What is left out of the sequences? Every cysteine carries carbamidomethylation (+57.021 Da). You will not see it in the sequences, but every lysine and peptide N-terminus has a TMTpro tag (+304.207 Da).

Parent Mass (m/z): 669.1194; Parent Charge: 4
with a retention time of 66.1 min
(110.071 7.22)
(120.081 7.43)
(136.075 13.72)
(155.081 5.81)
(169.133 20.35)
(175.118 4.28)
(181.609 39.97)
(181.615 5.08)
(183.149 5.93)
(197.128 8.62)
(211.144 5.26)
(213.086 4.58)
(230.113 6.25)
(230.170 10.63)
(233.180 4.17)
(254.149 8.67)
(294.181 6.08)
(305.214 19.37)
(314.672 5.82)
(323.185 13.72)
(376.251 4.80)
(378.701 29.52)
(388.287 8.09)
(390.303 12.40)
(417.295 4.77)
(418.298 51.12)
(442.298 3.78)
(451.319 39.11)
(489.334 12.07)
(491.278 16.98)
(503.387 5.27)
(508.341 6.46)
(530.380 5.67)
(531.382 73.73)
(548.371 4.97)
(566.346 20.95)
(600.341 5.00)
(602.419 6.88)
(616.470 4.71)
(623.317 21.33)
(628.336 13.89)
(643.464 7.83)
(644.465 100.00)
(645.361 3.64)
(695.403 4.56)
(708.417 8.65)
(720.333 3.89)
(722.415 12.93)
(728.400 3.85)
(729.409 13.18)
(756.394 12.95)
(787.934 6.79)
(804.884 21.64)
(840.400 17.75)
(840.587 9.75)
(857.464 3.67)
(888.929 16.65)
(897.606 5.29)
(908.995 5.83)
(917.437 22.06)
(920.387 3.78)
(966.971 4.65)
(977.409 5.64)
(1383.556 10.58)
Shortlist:
1. LILPVGPAGGNQMLEQYDK with a sodium ion in place of a proton (+21.982 Da); the site is not settled (fairly high)
Protein's organism: Homo sapiens
Precursor neutral mass: 2672.448 Da
Explained peaks: {"136.075": "imm Y", "155.081": "int(GP)", "169.133": "int(PV-CO)", "183.149": "int(LP-CO)", "197.128": "int(PV)", "211.144": "int(LP)", "254.149": "int(PVG)", "305.214": "intact tag", "390.303": "a1", "418.298": "b1", "451.319": "y1", "503.387": "a2", "531.382": "b2", "566.346": "y2", "616.470": "a3", "644.465": "b3", "729.409": "y3", "804.884": "y11++", "840.400": "y12++", "840.587": "b5", "857.464": "y4", "888.929": "y13++", "897.606": "b6", "917.437": "y14++", "966.971": "y15++"}

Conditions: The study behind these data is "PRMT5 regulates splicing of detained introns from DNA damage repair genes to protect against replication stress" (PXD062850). Source organism: Homo sapiens. Conditions of this sample: material: Merkel cell carcinoma cells. Protease: trypsin. MS2 spectra: HCD, acquired on Orbitrap Eclipse.